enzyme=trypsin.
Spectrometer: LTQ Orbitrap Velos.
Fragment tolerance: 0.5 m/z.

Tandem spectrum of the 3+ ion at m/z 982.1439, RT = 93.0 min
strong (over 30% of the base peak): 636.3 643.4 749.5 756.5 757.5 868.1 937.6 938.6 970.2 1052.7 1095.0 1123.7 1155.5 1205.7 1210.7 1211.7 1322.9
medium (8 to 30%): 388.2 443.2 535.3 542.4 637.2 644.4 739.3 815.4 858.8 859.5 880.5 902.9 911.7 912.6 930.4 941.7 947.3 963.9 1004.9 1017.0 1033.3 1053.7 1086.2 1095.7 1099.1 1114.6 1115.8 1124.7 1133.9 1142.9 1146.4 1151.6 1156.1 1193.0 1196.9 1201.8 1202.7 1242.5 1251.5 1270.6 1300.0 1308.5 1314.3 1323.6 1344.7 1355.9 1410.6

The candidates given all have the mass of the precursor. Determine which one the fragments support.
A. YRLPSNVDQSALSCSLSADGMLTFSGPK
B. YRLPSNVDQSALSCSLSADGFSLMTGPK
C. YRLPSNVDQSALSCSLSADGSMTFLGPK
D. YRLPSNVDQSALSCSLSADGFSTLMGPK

Answer: A

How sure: secure, 99%
Peak labels:
- 1210.7: y12
- 1052.7: y10
- 636.3: y6
- 937.6: y9
- 1322.9: b25(2+)
- 1123.7: y11
- 1205.7: b23(2+)
- 1211.7: y12 iso1
- 868.1: b16(2+)
- 757.5: y15(2+)
- 1155.5: b22(2+)
- 749.5: y7
- 938.6: y9 iso1
- 947.3: b18(2+)
- 911.7: b17(2+)
- 1004.9: b19(2+)
- 1053.7: y10 iso1
- 535.3: y5
- 1033.3: b20(2+)
- 1124.7: y11 iso1
- 880.5: y8
- 637.2: y6 iso1
- 1146.4: b22-H2O(2+)
- 1344.7: b12
- 1196.9: b23-H2O(2+)
- 388.2: y4